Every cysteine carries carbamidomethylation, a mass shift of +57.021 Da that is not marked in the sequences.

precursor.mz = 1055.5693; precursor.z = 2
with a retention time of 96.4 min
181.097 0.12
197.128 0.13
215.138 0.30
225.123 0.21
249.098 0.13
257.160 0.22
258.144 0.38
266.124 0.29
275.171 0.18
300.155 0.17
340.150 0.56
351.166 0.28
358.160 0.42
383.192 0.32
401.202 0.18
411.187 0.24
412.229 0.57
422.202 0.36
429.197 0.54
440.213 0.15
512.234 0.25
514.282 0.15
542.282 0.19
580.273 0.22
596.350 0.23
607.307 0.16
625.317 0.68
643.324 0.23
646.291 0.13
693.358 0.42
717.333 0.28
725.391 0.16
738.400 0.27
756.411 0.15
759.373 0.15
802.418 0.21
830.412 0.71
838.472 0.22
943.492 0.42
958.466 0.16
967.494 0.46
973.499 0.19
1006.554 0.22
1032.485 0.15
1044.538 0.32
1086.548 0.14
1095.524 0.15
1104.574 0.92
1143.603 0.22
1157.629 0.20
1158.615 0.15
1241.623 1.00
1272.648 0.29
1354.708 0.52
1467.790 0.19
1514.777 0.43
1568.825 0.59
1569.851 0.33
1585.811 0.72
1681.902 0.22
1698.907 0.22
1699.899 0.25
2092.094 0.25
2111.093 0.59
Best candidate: ELDAITILHHELEALHQK
Chance of being right: 99%
PTMs: none | Molecular formula: C94H152N26O29 | Precursor mass error: +1.0 ppm | Share of listed intensity explained: 66%
Peak identities: y10 = 1241.623 | y9 = 1104.574 | b14 = 1585.811 | b6-H2O = 625.317 | y13 = 1568.825 | y3 = 412.229 | b3-H2O = 340.150 | b4 = 429.197 | y11 = 1354.708 | b13 = 1514.777 | b3 = 358.160 | b12^2 = 693.358 | y2-NH3 = 258.144 | a2 = 215.138 | internal-HQ = 266.124 | b11 = 1272.648 | b7-H2O = 738.400 | b15 M+1 = 1699.899 | b4-H2O = 411.187 | y5 = 596.350 | b6 = 643.324 | y2-H2O = 257.160 | y7 = 838.472 | b9 = 1006.554 | b15 = 1698.907 | y14 = 1681.902 | b10 = 1143.603 | b2-H2O = 225.123 | b17-H2O^2 = 973.499 | b5 = 542.282 | y12 = 1467.790 | y2 = 275.171 | a4 = 401.202 | internal-LDA = 300.155 | y6 = 725.391 | b7 = 756.411 | a5 = 514.282 | y9-H2O = 1086.548

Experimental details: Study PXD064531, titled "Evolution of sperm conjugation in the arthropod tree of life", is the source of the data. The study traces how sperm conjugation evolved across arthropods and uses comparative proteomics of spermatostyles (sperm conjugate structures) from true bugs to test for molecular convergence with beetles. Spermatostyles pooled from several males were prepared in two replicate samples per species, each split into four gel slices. Recorded for this sample: organism: Cuerna striata; material: spermatostyles (pooled from several males); extract: SDS-PAGE gel slice, in-gel tryptic digest; fraction: gel slice 3. The enzyme used for digestion was trypsin. Spectra were acquired on Orbitrap Fusion Lumos.